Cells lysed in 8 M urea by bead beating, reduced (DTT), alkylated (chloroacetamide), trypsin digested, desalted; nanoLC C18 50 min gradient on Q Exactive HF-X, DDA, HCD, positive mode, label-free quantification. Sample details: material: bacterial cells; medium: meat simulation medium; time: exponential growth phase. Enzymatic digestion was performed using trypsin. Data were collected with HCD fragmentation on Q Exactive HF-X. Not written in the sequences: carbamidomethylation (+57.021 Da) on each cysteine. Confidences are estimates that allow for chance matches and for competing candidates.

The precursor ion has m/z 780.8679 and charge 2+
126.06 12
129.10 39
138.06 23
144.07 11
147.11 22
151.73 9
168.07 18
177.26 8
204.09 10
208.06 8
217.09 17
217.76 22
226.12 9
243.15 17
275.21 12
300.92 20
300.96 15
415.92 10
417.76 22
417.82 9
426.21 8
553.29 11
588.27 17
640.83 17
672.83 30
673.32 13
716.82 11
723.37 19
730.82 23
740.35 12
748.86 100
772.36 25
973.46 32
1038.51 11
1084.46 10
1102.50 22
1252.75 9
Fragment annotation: y1 +K = 147.11; y2 +K = 275.21; y4 +M[+15.9949]M = 553.29; y7 +YQE = 973.46; y8 +E = 1102.50; y10²⁺ +NK = 672.83; b2 +SE = 217.09; b5 +NKE = 588.27; y1-H2O = 129.10; y8-CH4SO = 1038.51; y10-CH4SO²⁺ = 640.83; prec-CH4SO²⁺ = 748.86
Peptide call: SENKEYQEM[+15.9949]MKK (confidence 55%); SENKEYQEMM[+15.9949]KK (confidence 45%)
Protein: Extracellular electron transfer flavoprotein PplA (pplA, A0AAW9K6Z1) | Residues: 232-243 | Measured neutral mass: 1559.721 Da